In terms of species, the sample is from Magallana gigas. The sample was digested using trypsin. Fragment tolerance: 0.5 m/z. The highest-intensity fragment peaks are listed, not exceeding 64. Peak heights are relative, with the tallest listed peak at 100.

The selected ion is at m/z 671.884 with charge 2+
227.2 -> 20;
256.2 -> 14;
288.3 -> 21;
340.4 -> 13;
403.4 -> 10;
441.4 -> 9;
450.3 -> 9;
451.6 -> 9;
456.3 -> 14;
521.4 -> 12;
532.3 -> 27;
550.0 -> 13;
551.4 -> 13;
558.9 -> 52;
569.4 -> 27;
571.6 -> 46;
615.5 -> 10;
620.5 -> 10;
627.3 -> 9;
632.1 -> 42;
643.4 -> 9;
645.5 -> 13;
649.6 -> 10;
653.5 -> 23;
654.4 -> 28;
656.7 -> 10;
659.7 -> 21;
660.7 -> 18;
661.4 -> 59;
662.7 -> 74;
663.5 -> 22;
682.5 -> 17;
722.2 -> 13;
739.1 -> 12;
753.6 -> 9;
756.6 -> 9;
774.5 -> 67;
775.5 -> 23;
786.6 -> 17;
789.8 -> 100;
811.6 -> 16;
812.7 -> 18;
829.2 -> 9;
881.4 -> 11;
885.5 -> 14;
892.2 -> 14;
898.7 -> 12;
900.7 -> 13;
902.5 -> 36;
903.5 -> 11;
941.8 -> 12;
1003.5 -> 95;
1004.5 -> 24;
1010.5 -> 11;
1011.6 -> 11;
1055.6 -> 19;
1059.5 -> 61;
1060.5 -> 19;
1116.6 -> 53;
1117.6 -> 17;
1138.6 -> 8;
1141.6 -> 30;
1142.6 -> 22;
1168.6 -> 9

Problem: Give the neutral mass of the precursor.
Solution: Evaluating 2 × (m/z − 1.00728) gives 1341.753 Da.

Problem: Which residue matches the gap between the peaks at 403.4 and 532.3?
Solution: Taking the difference yields 128.9, in agreement with glutamate (E), residue mass 129.0.

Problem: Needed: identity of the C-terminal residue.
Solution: That is arginine (R).

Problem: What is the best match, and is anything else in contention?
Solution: LLITQLEEDLR (99%)

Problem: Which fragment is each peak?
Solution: 288.3 is y2, 403.4 is y3, 532.3 is y4, 661.4 is y5, 774.5 is y6, 902.5 is y7, 1003.5 is y8, 1116.6 is y9, 558.9 is y9²⁺, 615.5 is y10²⁺, 227.2 is b2, 340.4 is b3, 441.4 is b4, 569.4 is b5, 682.5 is b6, 811.6 is b7, 1055.6 is b9, 1168.6 is b10, 551.4 is b5-H2O, 654.4 is a6, 662.7 is p-H2O²⁺, 775.5 is y6 M+1, 903.5 is y7 M+1, 1004.5 is y8 M+1, 1117.6 is y9 M+1